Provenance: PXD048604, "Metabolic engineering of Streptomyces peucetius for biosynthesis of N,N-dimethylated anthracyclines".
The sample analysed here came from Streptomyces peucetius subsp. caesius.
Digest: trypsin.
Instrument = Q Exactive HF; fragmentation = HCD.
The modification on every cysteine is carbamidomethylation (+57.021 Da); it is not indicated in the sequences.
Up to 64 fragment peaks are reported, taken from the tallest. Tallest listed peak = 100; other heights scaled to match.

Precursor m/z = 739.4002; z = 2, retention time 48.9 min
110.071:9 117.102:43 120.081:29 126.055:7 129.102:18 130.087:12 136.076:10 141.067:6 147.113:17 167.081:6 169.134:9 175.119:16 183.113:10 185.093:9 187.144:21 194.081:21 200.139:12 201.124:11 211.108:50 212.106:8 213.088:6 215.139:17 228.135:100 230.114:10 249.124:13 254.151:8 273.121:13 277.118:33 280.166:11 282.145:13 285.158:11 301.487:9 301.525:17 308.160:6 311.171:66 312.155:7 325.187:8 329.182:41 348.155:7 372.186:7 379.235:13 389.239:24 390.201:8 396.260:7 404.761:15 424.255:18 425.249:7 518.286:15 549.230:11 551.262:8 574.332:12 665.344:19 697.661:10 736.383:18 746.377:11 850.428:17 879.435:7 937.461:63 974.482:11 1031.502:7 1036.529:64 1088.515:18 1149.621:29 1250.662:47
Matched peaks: 147.113 = y1, 389.239 = y3, 518.286 = y4, 665.344 = y5, 736.383 = y6, 850.428 = y7, 937.461 = y8, 1036.529 = y9, 1149.621 = y10, 1250.662 = y11, 228.135 = b2, 329.182 = b3, 129.102 = y1-18, 130.087 = y1-17, 211.108 = b2-17, 311.171 = b3-18, 312.155 = b3-17, 424.255 = b4-18, 200.139 = a2, 187.144 = TI-28 internal, 215.139 = TI internal, 230.114 = QT internal, 273.121 = SNA internal, 348.155 = AFE internal, 372.186 = VSNA internal, 120.081 = imm(F)
Best hit: VQTIVSNAFELEK - high, 99%
Molecular formula: C66H108N16O22
Monoisotopic mass: 1476.7824 Da
Backbone bonds with an ion: 10 of 12
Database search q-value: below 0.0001
Neutral mass: 1476.786 Da
Order not fixed by the main ion series: V1-Q2, L11-E12
Probably co-isolated: FEIGGPMGDAGLTGR [z=2] - 175.119 = y1, 277.118 = b2, 390.201 = b3, 574.332 = y6, 746.377 = y8, 1088.515 = y12